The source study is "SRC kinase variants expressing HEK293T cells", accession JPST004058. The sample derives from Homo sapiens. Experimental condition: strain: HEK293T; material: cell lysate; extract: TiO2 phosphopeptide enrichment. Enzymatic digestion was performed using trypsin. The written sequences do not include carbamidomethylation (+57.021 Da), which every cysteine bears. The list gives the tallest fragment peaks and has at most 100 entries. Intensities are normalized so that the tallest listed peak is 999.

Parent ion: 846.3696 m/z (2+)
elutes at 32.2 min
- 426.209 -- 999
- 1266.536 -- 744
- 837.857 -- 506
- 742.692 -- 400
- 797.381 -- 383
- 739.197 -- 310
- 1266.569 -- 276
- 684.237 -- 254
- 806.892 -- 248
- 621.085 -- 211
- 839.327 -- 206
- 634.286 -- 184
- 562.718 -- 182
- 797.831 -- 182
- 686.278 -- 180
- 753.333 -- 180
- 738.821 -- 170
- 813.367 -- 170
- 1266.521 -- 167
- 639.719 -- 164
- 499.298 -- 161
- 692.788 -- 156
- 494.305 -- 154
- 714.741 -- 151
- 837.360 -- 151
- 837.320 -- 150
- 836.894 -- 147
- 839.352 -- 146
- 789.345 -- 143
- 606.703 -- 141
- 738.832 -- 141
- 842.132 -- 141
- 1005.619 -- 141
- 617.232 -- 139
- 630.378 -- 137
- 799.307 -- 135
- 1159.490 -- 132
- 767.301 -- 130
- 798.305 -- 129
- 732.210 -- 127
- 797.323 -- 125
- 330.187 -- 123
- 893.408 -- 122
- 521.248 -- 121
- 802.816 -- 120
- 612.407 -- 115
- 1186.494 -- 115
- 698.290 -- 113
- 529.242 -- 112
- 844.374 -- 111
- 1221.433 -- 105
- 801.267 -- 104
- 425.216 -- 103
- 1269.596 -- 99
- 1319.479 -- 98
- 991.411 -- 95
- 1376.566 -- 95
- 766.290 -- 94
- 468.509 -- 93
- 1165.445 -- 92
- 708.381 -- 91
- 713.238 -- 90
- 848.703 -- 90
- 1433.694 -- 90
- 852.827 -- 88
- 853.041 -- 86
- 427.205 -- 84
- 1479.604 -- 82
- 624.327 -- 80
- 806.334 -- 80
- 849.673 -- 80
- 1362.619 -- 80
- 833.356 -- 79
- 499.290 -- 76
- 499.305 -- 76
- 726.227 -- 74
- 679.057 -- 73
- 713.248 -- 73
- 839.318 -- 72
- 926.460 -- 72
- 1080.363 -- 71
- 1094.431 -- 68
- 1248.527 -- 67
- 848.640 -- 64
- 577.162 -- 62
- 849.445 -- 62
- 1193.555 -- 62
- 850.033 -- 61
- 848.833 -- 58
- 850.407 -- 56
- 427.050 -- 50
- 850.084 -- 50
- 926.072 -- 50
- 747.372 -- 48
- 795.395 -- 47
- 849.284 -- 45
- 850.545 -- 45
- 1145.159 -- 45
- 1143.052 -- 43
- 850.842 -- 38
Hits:
#1 GRPDPY[+79.9663]AY[+79.9663]IPLNR: 90%
Modified residues: phosphorylation on Y6 and phosphorylation on Y8; Formula: C70H108N20O25P2; Theoretical neutral mass: 1690.7270 Da; Error: -1.4 ppm; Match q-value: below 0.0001; Protein match: RRP12-like protein (RRP12, Q5JTH9); Protein positions: 1246-1258; Organism: Homo sapiens; Neutral mass: 1690.725 Da
Fragment annotation: 426.209 is b4, 499.298 is y4, 766.290 is b6, 797.381 is precursor-98(2+), 837.320 is b7, 837.360 is precursor-18(2+), 837.857 is precursor-17(2+), 926.460 is y7, 1080.363 is b8, 1266.536 is y9